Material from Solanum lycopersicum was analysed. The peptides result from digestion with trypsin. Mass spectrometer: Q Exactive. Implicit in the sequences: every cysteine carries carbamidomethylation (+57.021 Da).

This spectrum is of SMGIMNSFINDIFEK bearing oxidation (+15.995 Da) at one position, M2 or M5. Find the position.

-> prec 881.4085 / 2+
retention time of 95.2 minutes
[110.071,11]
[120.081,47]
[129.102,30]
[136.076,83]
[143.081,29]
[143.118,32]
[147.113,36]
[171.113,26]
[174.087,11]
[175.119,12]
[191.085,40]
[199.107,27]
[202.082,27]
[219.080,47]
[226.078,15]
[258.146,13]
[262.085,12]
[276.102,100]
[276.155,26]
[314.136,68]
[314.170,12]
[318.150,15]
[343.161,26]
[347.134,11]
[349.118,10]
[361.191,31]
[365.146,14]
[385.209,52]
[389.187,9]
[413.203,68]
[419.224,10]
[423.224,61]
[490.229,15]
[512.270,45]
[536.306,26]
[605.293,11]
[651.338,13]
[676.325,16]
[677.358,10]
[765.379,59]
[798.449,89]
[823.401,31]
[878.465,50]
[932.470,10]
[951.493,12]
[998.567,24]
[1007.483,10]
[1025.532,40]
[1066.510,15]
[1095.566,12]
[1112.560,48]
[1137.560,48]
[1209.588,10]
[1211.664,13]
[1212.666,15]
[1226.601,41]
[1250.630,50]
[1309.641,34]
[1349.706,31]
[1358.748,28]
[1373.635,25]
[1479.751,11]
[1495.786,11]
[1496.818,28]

A modification at M5 accounts for b2 at 219.080, b3 at 276.102 and y11 at 1373.635, whereas one at M2 does not. The residue carrying it is M5: SMGIM[+15.9949]NSFINDIFEK.

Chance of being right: 99%
Fragment assignments:
ion	m/z
y1	147.113
y2	276.155
y3	423.224
y4	536.306
y5	651.338
y6	765.379
y7	878.465
y8	1025.532
y9	1112.560
y10	1226.601
y11	1373.635
b2	219.080
b3	276.102
b4	389.187
y1-H2O	129.102
y2-H2O	258.146
y10-NH3	1209.588
y10-NH3++	605.293
y11-CH4SO	1309.641
y13-CH4SO	1479.751
a2	191.085
a4	361.191
int. GIM[+15.9949]	318.150
int. IND	343.161
int. M[+15.9949]NS	349.118
int. FIND	490.229
imm(F)	120.081